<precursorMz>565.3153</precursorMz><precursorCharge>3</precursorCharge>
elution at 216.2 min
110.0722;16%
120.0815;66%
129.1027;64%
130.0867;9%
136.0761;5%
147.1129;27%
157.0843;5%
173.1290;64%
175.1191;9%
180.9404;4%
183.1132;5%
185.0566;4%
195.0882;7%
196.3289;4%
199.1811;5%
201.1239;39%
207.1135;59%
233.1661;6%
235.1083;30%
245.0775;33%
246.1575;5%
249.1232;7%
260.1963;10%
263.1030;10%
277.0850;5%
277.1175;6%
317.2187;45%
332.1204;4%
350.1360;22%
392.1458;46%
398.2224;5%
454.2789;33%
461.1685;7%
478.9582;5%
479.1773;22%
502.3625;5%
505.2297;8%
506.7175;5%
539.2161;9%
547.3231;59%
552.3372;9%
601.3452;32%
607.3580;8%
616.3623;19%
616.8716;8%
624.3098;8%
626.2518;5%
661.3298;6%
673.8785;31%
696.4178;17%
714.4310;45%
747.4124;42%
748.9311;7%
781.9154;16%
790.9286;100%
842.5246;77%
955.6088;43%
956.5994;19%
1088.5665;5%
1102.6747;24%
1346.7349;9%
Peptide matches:
- ISFDEFIKIFHGLK - 99%
Modifications: none
Formula: C83H124N18O20
Explained intensity: 82%
Bonds covered: 13 of 13
Neutral mass: 1692.924 Da
Order taken from the database: none
Peaks accounted for: 110.0722 Imm-H; 120.0815 Imm-F; 129.1027 y1-H2O; 130.0867 y1-NH3; 147.1129 y1; 173.1290 a2; 183.1132 b2-H2O; 195.0882 int. HG; 201.1239 b2; 207.1135 int. SF-CO; 235.1083 int. SF; 245.0775 int. DE; 249.1232 int. EF-CO; 260.1963 y2; 263.1030 int. FD; 277.1175 int. EF; 317.2187 y3; 350.1360 int. SFD; 392.1458 int. FDE; 454.2789 y4; 479.1773 int. SFDE; 505.2297 int. DEFI; 539.2161 int. FDEF; 601.3452 y5; 607.3580 y10-H2O++; 616.3623 y10++; 673.8785 y11++; 714.4310 y6; 747.4124 y12++; 781.9154 y13-H2O++; 790.9286 y13++; 842.5246 y7; 955.6088 y8; 1102.6747 y9

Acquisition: Derived from Homo sapiens. Sample conditions: material: peripheral blood mononuclear cells; treatment: inflammatory stimulation plus dexamethasone; extract: nuclear proteins; method: Q Exactive LC-MS/MS. The digest was prepared with trypsin. Precursors were fragmented using HCD.